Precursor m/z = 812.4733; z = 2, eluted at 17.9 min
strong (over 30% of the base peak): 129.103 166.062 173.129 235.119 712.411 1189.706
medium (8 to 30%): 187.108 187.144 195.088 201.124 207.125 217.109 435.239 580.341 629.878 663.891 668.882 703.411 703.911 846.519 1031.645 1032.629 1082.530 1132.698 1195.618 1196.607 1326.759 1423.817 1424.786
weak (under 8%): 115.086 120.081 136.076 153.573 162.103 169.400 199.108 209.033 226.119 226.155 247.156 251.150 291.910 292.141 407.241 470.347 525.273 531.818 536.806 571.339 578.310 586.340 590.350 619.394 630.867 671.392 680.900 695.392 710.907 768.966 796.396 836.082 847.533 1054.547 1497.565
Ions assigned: 619.394 y5; 846.519 y7; 1031.645 y9; 1132.698 y10; 1189.706 y11; 1326.759 y12; 663.891 y12++; 1423.817 y13; 712.411 y13++; 768.966 y14++; 201.124 b2; 435.239 b4; 630.867 b12++; 586.340 y11-H2O++; 703.411 y13-H2O++; 703.911 y13-NH3++; 671.392 b13-H2O++; 173.129 a2; 407.241 a4; 292.141 int(PHG); 578.310 int(PHGTGK); 120.081 immonium F
Proposed sequence: SLPHGTGKQVRVVVF
Probability correct: 0.99
PTMs: none
Share of listed intensity explained: 40%
Backbone bonds with an ion: 9 of 14
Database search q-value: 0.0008
From protein: Large ribosomal subunit protein uL1 (rplA, A0A0K2G9K8)
Protein positions: 60-74
Organism: Nitrospira moscoviensis
Observed mass: 1622.932 Da
Order not fixed by the main ion series: G7-K8, Q9-V10, R11-V12, V13-F15

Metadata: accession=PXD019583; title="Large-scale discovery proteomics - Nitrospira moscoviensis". The sample was prepared from Nitrospira moscoviensis. Conditions of this sample: strain: M-1; genome: NZ_CP011801.1; material: cells; medium: NOB mineral salts medium with nitrite; setting: membrane bioreactor, steady state; extract: membrane protein fraction (DDM solubilised). Digestion protease: chymotrypsin. Analysis was carried out on Q Exactive.